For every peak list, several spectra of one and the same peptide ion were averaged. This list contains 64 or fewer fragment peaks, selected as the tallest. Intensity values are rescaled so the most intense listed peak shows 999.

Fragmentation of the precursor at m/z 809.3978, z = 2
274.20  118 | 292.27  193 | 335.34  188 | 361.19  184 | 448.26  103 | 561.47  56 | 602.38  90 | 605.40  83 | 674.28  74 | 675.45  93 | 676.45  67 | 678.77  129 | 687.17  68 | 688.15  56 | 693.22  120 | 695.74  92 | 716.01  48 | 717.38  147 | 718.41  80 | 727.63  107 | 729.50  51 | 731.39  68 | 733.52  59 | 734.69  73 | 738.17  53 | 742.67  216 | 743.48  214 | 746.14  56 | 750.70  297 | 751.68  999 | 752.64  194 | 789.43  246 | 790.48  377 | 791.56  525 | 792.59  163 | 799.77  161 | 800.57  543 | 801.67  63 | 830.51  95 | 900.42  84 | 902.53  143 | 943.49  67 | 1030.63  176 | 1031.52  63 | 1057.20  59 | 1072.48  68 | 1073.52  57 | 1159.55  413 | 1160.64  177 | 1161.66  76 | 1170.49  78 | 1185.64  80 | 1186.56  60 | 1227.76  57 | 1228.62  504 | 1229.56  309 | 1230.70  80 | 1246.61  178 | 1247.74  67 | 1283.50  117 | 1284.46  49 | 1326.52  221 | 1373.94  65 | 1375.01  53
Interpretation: YKS[Phospho]EQINNIITSK (very strong)
Molecular formula: C67H113N18O26P | Calculated mass: 1616.7811 Da | Order not fixed by the main ion series: Y1-K2, T11-K13
Ions assigned:
  274.20 b2-H2O+
  292.27 b2+
  335.34 y3+
  361.19 b3-H3PO4+
  448.26 y4+
  561.47 y5+
  675.45 y6+
  731.39 b6-H3PO4+
  789.43 y7+
  800.57 parent-H2O++
  902.53 y8+
  943.49 b7+
  1030.63 y9+
  1031.52 y9+ 13C
  1072.48 b9-H3PO4+
  1073.52 b9-H3PO4+ 13C
  1159.55 y10+
  1160.64 y10+ 13C
  1170.49 b9+
  1185.64 b10-H3PO4+
  1186.56 b10-H3PO4+ 13C
  1228.62 y11-H3PO4+
  1229.56 y11-H3PO4+ 13C
  1283.50 b10+
  1284.46 b10+ 13C
  1326.52 y11+
  1373.94 b12-H3PO4+
  1375.01 b12-H3PO4+ 13C

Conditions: Origin (species): Plasmodium falciparum. Note that fragmentation was by CID. MS2 resolution: low (0.5 m/z tolerance).